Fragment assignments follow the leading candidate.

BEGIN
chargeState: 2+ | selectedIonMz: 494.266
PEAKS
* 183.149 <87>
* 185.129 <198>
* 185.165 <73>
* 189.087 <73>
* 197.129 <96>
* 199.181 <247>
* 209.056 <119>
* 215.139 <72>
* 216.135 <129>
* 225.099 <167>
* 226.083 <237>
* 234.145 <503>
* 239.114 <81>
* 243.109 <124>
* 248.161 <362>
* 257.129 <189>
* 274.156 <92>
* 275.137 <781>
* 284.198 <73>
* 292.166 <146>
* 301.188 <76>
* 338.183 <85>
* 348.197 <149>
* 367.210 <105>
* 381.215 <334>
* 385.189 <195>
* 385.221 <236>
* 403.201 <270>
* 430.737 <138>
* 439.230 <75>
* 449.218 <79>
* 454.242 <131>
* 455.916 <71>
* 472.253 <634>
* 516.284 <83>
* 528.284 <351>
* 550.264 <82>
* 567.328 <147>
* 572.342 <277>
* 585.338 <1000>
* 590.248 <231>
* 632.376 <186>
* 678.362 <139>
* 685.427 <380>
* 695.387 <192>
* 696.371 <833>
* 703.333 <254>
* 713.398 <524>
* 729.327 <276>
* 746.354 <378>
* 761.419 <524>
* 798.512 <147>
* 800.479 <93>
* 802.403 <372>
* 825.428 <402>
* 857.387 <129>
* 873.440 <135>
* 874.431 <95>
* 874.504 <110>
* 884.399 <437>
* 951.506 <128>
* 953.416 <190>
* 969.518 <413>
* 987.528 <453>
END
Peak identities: 248.161: y2 +TK, 385.221: y3 +H, 472.253: y4 +S, 585.338: y5 +L, 713.398: y6 +Q, 430.737: y7²⁺ +F, 275.137: b2 +[Formyl]-VF, 403.201: b3 +Q, 516.284: b4 +L, 367.210: y3-H2O, 454.242: y4-H2O, 567.328: y5-H2O, 695.387: y6-H2O, 696.371: y6-NH3, 348.197: y6-H2O²⁺, 257.129: b2-H2O, 385.189: b3-H2O, 987.528: precursor, 338.183: int. LSH, 439.230: int. LSHT
Putative peptide: [Formyl]-VFQLSHTK
Match probability: 75%
Alternative assignments: none in contention

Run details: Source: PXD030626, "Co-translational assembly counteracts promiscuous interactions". The origin of the sample is Saccharomyces cerevisiae. The sample: material: affinity pull-down eluate. The digestion used trypsin. Acquisition instrument: Orbitrap Fusion Lumos. Where isotope peaks gave a fragment's charge, it was converted to its singly charged m/z.